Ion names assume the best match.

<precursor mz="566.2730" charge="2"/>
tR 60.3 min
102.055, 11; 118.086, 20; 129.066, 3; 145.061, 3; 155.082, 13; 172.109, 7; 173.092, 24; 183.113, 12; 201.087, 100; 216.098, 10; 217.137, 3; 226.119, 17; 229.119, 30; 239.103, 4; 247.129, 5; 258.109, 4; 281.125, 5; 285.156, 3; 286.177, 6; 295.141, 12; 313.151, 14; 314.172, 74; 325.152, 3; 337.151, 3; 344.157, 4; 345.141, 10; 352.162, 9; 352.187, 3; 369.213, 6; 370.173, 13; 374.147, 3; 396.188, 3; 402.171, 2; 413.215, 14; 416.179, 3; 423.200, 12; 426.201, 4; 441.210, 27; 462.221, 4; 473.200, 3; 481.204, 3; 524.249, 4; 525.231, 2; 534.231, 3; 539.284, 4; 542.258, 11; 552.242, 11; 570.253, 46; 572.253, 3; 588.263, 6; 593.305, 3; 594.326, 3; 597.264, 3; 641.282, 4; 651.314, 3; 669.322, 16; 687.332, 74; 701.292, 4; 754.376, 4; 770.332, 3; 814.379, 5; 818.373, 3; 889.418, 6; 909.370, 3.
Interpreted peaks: 102.055 (imm. E), 118.086 (y1), 129.066 (internal GA), 145.061 (internal SG), 155.082 (internal PG), 173.092 (a2), 201.087 (b2), 216.098 (internal GAS), 226.119 (internal PGA), 229.119 (y2-H2O), 247.129 (y2), 258.109 (internal GAE), 286.177 (a3), 313.151 (internal PGAS), 314.172 (b3), 345.141 (internal SGAE), 370.173 (internal PGASG), 441.210 (internal PGASGA), 462.221 (y5), 669.322 (y8-H2O), 687.332 (y8), 814.379 (b9), 818.373 (y9)
Candidates:
- AELMPGASGAEV (99%)
Modified residues: none
Chemical formula: C47H78N12O18S
Explained intensity: 66%
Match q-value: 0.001
Source protein: 26S proteasome regulatory subunit 8 (PSMC5, P62195)
Residues: 348-359
Species: Homo sapiens

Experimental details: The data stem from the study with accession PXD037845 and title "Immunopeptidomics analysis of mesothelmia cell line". This sample is of Homo sapiens origin. Cryomilled cells lysed in IGEPAL buffer; HLA-I complexes captured with W6/32 antibody, eluted with 10% acetic acid, RP-HPLC fractionated into 48 fractions concatenated to 10; nanoLC C18 Orbitrap Fusion DDA, HCD, no enzyme. Take into account that no protease digestion was applied to these peptides. The mass spectrometer used for acquisition was Orbitrap Fusion.